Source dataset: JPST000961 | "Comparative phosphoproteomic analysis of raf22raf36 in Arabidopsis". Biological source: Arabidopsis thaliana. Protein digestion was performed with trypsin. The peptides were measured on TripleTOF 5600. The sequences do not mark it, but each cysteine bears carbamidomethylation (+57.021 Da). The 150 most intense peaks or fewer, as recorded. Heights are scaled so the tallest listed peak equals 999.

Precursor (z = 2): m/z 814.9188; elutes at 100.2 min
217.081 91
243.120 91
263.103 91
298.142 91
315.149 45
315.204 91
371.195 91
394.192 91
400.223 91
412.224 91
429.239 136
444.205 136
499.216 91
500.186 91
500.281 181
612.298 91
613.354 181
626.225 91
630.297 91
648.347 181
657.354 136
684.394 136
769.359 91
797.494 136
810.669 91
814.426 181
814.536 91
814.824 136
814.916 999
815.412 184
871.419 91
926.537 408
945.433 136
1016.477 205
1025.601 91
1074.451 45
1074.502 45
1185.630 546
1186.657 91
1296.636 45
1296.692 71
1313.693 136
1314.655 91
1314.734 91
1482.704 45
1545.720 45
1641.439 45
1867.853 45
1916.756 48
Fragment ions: precursor^2+ (814.92) | y(11) (1185.63) | y(9) (926.54) | b(9) (1016.48) | precursor^2+ M+1 (815.41) | y(5) (500.28) | y(12)-18^2+ (648.35) | y(12)^2+ (657.35) | y(4) (429.24) | b(4) (444.21) | y(7) (684.39) | y(8) (797.49) | b(8) (945.43) | y(12) (1313.69) | y(3) (315.20) | b(2) (217.08) | b(3)-18 (298.14) | y(4)-17 (412.22) | y(10) (1025.60) | b(12) (1314.66) | b(12)-18 (1296.64) | b(14) (1482.70)
Interpretation: DTVQCVEIAIANPAK [0.99]
PTMs: only the fixed ones | Formula: C69H117N19O24S | Calculated mass: 1627.8240 Da | Precursor error: -0.6 ppm | Explained intensity: 65% | Cleavages seen: 12 of 14 | Observed mass: 1627.823 Da | Stretches of unproven order: D1-T2, P13-A14